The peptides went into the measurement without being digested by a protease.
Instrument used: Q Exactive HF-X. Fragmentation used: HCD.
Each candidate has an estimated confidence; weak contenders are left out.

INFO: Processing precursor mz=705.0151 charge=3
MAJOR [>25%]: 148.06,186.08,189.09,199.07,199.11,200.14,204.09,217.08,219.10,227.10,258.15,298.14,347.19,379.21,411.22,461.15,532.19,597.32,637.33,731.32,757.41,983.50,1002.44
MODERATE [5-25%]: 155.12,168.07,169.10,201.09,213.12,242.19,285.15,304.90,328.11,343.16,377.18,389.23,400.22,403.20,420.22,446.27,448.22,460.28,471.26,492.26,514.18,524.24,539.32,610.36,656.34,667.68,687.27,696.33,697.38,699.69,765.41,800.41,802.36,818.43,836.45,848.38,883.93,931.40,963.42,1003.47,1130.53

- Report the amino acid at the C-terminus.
  Glutamate, E.

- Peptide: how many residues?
  Residue count: 20.

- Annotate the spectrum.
  757.41 (y7+), 983.50 (y9+), 227.10 (int. PE), 347.19 (y3+), 298.14 (int. EPA), 199.11 (int. PE-CO), 189.09 (a2+), 200.14 (int. AK), 217.08 (b2+), 731.32 (b7+), 532.19 (b5+), 411.22 (int. PAEI), 219.10 (y2+), 1002.44 (b10+), 379.21 (y7++), 199.07 (b2-H2O+), 148.06 (y1+), 461.15 (b4+), 802.36 (b8+), 931.40 (b9+), 169.10 (int. PA), 328.11 (b3-H2O+), 1130.53 (b11+), 492.26 (y9++), 460.28 (y4+), 610.36 (int. PAEIKA), 524.24 (int. PEPAE), 656.34 (y12++), 514.18 (b5-H2O+), 883.93 (b17++), 242.19 (int. IK), 818.43 (y16-NH3++), 539.32 (int. PAEIK), 201.09 (y2-H2O+), 343.16 (int. AAEA), 400.22 (int. KAAE)

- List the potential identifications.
  DTEDAKAAEAKPEPAEIKAE
Match probability: 0.99

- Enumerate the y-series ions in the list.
  y1, y2, y3, y4, y7, y9 and y12.

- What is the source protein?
  Uncharacterized protein (HERILL_LOCUS12798, A0A7R8YZB4), residues 229 to 248.